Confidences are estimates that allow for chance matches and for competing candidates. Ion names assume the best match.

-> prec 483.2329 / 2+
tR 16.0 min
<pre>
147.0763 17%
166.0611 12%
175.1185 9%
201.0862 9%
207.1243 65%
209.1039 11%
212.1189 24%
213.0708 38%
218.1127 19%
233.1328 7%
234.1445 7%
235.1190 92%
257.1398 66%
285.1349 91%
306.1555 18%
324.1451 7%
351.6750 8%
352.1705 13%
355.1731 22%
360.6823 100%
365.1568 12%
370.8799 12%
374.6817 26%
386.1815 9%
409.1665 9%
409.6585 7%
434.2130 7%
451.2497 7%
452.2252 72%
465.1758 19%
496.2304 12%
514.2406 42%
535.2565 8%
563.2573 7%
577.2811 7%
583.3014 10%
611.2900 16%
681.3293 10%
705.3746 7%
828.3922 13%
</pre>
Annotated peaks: y(1) (147.0763), y(2)-NH3 (201.0862), PH-CO internal (207.1243), HA internal (209.1039), y(2) (218.1127), PH internal (235.1190), a(2) (257.1398), b(2) (285.1349), b(5)++ (306.1555), y(3) (355.1731), b(6)++ (374.6817), b(3) (386.1815), y(4)-H2O (434.2130), y(4) (452.2252), b(4)-H2O (496.2304), b(4) (514.2406), y(5)-NH3 (563.2573), a(5) (583.3014), b(5) (611.2900), y(6) (681.3293), y(7) (828.3922)
Top hit: HFTQPHAQ
Reliability: 0.99
Molecular formula: C43H60N14O12
Calculated mass: 964.4515 Da
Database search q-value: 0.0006
From protein: Malonate--CoA ligase ACSF3, mitochondrial (ACSF3, Q4G176)
Protein positions: 307-314
Protein's organism: Homo sapiens
Precursor neutral mass: 964.451 Da
Peptide ends: one end was not made by the enzyme
Order not shown by the fragments: none

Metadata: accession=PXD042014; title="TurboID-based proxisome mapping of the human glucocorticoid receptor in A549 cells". The sample was taken from Homo sapiens. The protein sample was treated with trypsin for digestion. Instrument = Q Exactive HF; fragmentation = HCD.